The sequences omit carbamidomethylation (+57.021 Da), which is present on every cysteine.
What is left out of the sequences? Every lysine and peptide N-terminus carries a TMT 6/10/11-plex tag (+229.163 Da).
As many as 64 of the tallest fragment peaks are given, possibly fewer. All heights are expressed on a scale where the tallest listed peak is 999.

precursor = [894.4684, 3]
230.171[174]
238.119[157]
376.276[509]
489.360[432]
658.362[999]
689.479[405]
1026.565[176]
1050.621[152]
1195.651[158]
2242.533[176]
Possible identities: {"GELEPGTLIESMDEFDSLLK": "90%"}
Calculated mass: 2680.3923 Da
Precursor error: -3.3 ppm
Bonds covered: 6 of 19
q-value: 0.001
Precursor neutral mass: 2680.383 Da
Cleavage: one end was not made by the enzyme
Fragment matches:
376.28 y1+
489.36 y2+
689.48 y4+
1195.65 y8+
658.36 b4+
1026.57 b8+
230.17 whole tag

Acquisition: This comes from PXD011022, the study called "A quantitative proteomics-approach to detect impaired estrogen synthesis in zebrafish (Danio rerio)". Taxon: Danio rerio. Recorded for this sample: material: liver; time: 21 days exposure. enzyme=trypsin. Acquired on Q Exactive.